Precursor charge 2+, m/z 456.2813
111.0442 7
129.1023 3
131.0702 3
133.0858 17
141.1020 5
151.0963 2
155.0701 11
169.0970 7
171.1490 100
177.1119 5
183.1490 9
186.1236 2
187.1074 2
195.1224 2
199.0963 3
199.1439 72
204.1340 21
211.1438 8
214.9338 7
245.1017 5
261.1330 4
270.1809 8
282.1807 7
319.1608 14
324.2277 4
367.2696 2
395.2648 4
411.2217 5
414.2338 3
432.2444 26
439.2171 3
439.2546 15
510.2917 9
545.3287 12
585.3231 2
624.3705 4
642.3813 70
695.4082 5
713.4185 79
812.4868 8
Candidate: VVAPILDGK (firm, 99%)
Formula: C42H74N10O12
Calculated mass: 910.5488 Da
Share of listed intensity explained: 85%
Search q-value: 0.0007
Source protein: NAD(P)H-quinone oxidoreductase subunit K 1 (ndhK1, P19050)
Position in protein: 202-210
Observed mass: 910.548 Da
Fragment matches: y2 = 204.1340, y3 = 319.1608, y4 = 432.2444, y5 = 545.3287, y6 = 642.3813, y7 = 713.4185, y8 = 812.4868, b2 = 199.1439, b3 = 270.1809, y1-H2O = 129.1023, y2-H2O = 186.1236, y2-NH3 = 187.1074, y4-H2O = 414.2338, y6-H2O = 624.3705, y7-H2O = 695.4082, a2 = 171.1490, internal AP-CO = 141.1020, internal AP = 169.0970, internal PI-CO = 183.1490, internal PI = 211.1438, internal API = 282.1807, internal PIL = 324.2277, internal APIL = 395.2648, internal PILD = 439.2546

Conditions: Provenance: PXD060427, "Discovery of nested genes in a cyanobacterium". Sample organism: Synechocystis sp. PCC 6803. Sample details: strain: PCC 6803 wild type; material: cells; genotype: wild type carrying rhamnose-inducible FLAG-tagged protein plasmid; medium: CD medium, high-density cultivation; time: 24 h after rhamnose induction; extract: anti-FLAG co-immunoprecipitation eluate. The protein sample was treated with trypsin for digestion. Spectra from Q Exactive HF. Fragment peaks have been charge-reduced to 1+ wherever their charge could be determined.